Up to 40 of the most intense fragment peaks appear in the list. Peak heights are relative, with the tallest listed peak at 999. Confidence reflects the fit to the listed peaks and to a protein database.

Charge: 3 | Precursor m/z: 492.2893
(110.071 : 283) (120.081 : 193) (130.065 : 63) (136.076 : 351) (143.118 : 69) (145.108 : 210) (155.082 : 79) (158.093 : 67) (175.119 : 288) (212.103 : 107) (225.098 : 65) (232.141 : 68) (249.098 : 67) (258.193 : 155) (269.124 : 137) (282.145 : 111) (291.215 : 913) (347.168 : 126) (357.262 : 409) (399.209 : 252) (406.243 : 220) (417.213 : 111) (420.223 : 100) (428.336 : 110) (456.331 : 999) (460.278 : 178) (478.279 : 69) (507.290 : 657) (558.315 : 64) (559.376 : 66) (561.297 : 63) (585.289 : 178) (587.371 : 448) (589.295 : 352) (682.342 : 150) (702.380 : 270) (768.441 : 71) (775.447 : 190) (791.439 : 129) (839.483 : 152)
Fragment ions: y1 = 291.215, y2 = 406.243, y3 = 507.290, y7 = 791.439, b1 = 258.193, b2 = 357.262, b3 = 456.331, b4 = 587.371, a3 = 428.336, a4 = 559.376, int PG = 155.082, int PGG = 212.103, int PGGG = 269.124, whole tag = 145.108
Peptide call: [iTRAQ4plex]-IVVMPGGGITDK[iTRAQ4plex] (firm)
Modifications: an iTRAQ 4-plex tag on the N-terminus and an iTRAQ 4-plex tag on K12
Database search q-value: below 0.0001
Source protein: Copper homeostasis protein cutC homolog (Cutc, Q9D8X1)
Protein positions: 195-206
Protein's organism: Mus musculus
Neutral mass: 1473.846 Da
Order not shown by the fragments: G6-I9

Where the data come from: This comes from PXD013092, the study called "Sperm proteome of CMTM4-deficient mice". This sample is of Mus musculus origin. Pooled sperm proteins reduced with DTT, alkylated with iodoacetamide, trypsin digested overnight, iTRAQ labelled; analysed on a Q Exactive. Experimental condition: material: sperm; itraq mix: Cmtm4 knockout and wild type. Peptides were generated by digestion with trypsin. MS instrument: Q Exactive.